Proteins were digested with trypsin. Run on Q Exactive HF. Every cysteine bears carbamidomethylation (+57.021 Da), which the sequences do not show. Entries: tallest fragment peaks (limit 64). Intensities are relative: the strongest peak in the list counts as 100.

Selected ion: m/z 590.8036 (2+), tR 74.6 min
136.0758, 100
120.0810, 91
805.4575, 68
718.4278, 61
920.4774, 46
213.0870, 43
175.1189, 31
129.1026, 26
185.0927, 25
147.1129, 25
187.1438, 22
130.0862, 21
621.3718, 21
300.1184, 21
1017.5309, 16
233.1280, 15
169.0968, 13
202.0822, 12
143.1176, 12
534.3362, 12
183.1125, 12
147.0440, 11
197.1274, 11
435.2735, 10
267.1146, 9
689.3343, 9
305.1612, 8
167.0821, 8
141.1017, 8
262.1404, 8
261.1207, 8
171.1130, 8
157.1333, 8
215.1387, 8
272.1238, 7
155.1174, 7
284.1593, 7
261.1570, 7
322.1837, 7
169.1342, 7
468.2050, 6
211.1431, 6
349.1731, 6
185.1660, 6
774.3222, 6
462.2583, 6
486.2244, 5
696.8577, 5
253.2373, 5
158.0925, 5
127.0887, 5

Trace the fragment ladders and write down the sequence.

In neutral form, the 2+ precursor at m/z 590.8036 has a mass of 1179.593 Da.

We read the y series from the C-terminus, starting from water plus a proton (19.018):
y1 175.1189: +156.1011 = R
y2 322.1837: +147.0648 = F
y3 435.2735: +113.0898 = L/I
y4 534.3362: +99.0627 = V
y5 621.3718: +87.0356 = S
y6 718.4278: +97.0560 = P
y7 805.4575: +87.0297 = S
y8 920.4774: +115.0199 = D
y9 1017.5309: +97.0535 = P
Gap from the last y ion to MH+: 163.07 = Y

YPDSPSVIFR is the matched peptide, and its calculated mass is 1179.592 Da. Telling L from I takes more than these masses.

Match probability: 99%
Labelled peaks: 120.08 = F immonium, 136.08 = Y immonium, 158.09 = y1-17, 167.08 = int. SP-18, 175.12 = y1, 185.09 = int. SP, 213.09 = int. PD, 233.13 = a2, 261.12 = b2, 261.16 = int. IF, 272.12 = int. SPS, 284.16 = int. PSV, 300.12 = int. PDS, 305.16 = y2-17, 322.18 = y2, 435.27 = y3, 534.34 = y4, 621.37 = y5, 718.43 = y6, 805.46 = y7, 920.48 = y8, 1017.53 = y9